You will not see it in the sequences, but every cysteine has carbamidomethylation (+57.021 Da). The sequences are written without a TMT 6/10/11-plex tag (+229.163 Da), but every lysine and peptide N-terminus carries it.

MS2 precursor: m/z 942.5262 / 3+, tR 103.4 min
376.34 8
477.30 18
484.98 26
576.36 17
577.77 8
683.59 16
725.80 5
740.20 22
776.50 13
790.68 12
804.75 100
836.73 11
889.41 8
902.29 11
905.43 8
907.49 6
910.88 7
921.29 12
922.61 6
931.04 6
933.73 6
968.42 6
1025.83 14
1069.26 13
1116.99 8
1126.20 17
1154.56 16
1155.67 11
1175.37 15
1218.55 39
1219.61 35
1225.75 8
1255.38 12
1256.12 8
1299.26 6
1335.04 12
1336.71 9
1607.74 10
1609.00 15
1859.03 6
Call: SPVLRADSVPNLEPSEESLVTK, 99%
PTMs: only the fixed ones; Chemical formula: C118[13C]8H211N29[15N]2O41; Precursor error: -0.7 ppm; Backbone bonds with an ion: 12 of 21; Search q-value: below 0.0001; From protein: Endoplasmic reticulum junction formation protein lunapark (Lnpk, Q7TQ95); Position in protein: 404-425; Species: Mus musculus; Measured neutral mass: 2824.557 Da
Matched peaks: {"y1": 376.34, "y2": 477.30, "y3": 576.36, "y5": 776.50, "y6": 905.43, "y9": 1218.55, "y13(2+)": 836.73, "y21(2+)": 1255.38, "b7": 968.42, "b7(2+)": 484.98, "b9": 1154.56, "b9(2+)": 577.77, "b11(2+)": 683.59, "b12(2+)": 740.20, "b13": 1607.74, "b17(2+)": 1025.83, "b18(2+)": 1069.26, "b20(2+)": 1175.37, "b21(2+)": 1225.75, "b13(2+) or y20(3+)": 804.75, "b9+i": 1155.67, "y9+i": 1219.61}

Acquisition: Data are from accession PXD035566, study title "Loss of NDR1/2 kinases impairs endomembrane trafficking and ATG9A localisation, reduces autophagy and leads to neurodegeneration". Taxonomy: Mus musculus. Recorded for this sample: strain: C57BL/6J background; material: hippocampus; time: postnatal day 20; extract: total proteome (phospho-enrichment flow-through), high-pH reversed-phase fraction; tmt mix: 5 control and 5 Ndr1/2 double knockout hippocampi; fraction: high-pH fraction 4. Peptides were produced with trypsin as the protease. Instrument: Orbitrap Eclipse (fragmentation by CID). Expect fragment mass errors of up to 0.5 m/z.